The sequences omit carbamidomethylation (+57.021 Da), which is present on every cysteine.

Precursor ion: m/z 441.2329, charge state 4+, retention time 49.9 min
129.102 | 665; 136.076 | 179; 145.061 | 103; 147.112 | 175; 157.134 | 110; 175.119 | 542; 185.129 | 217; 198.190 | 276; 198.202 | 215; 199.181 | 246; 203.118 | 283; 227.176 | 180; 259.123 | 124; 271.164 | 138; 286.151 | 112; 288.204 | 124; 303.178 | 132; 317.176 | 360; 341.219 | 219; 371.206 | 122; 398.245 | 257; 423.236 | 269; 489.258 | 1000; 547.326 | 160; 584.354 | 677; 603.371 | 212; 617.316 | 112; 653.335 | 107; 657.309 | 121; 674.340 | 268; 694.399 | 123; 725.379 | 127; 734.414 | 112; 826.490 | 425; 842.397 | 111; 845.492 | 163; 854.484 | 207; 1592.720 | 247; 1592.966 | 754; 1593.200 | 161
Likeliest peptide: RRLDEAIFSGQWQR, probability 99%
Modifications: none
Theoretical neutral mass: 1760.9070 Da
Mass error: -2.6 ppm
Intensity explained: 32%
Cleavages seen: 8 of 13
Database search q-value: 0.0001
Observed mass: 1760.902 Da
Matched peaks: 175.12 = y1+; 271.16 = b4++; 286.15 = y2-NH3+; 303.18 = y2+; 371.21 = b6++; 489.26 = y3+; 617.32 = y4+; 653.34 = b5-NH3+; 657.31 = y5-NH3+; 674.34 = y5+; 826.49 = a7+; 854.48 = b7+

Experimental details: The specimen is from Schistosoma mansoni. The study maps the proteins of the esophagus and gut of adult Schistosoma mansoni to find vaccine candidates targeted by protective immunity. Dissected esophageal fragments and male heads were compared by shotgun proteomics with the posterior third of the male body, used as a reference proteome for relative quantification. Sample conditions: material: esophageal fragment; time: adult, 45 days after mouse infection. Proteolysis: trypsin.